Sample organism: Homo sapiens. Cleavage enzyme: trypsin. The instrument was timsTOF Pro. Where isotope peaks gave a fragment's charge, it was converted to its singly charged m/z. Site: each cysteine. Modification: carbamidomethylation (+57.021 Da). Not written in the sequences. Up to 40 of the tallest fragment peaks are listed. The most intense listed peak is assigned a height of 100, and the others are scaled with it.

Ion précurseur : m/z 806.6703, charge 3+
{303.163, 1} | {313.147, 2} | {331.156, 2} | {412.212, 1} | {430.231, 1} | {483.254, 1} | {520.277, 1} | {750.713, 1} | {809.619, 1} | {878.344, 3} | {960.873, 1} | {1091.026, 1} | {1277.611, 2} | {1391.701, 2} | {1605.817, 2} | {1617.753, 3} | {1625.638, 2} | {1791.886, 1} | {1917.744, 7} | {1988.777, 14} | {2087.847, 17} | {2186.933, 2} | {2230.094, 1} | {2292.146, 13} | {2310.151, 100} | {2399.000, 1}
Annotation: y12 = 1625.638 | y14 = 1917.744 | y15 = 1988.777 | y16 = 2087.847 | y17 = 2186.933 | b5 = 430.231 | b4-H2O = 313.147 | b6-H2O = 483.254
Leading candidate: GSSVVAYEGQ(deam)SWHDYCFHCK (75%)
Measured neutral mass: 2416.989 Da